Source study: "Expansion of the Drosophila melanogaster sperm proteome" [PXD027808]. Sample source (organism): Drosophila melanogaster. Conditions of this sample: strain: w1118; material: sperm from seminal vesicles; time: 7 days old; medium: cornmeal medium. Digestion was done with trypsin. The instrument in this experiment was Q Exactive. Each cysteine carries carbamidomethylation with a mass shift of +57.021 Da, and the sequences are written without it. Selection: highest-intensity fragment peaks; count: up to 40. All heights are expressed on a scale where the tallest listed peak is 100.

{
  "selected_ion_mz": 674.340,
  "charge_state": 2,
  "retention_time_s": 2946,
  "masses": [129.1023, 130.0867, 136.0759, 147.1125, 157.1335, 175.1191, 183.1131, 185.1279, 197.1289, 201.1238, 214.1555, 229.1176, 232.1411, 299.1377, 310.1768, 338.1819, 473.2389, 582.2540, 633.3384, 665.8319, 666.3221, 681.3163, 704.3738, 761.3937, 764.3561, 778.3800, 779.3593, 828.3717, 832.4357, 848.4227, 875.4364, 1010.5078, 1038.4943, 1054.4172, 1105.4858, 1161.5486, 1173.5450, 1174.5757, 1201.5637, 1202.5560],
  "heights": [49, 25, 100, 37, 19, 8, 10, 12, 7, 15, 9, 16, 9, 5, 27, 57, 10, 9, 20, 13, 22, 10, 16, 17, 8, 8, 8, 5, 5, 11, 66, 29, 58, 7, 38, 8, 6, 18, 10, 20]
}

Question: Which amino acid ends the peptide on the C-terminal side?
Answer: Lysine, symbol K.

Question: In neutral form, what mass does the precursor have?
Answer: Neutral mass = 2 × (m/z − 1.00728) = 1346.665 Da.

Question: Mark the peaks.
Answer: 147.1125 = y1, 310.1768 = y2, 473.2389 = y3, 633.3384 = b5, 704.3738 = b6, 761.3937 = b7, 875.4364 = b8, 1038.4943 = b9, 1201.5637 = b10, 129.1023 = y1-H2O, 130.0867 = y1-NH3, 1010.5078 = a9, 183.1131 = internal TV-H2O, 201.1238 = internal TV, 136.0759 = Imm-Y

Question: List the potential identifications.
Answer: RFETVAGNYYK
Assignment confidence: 0.99

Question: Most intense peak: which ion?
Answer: m/z 136.0759, ion Imm-Y, the immonium ion of tyrosine.

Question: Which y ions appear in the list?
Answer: y1, y2 and y3.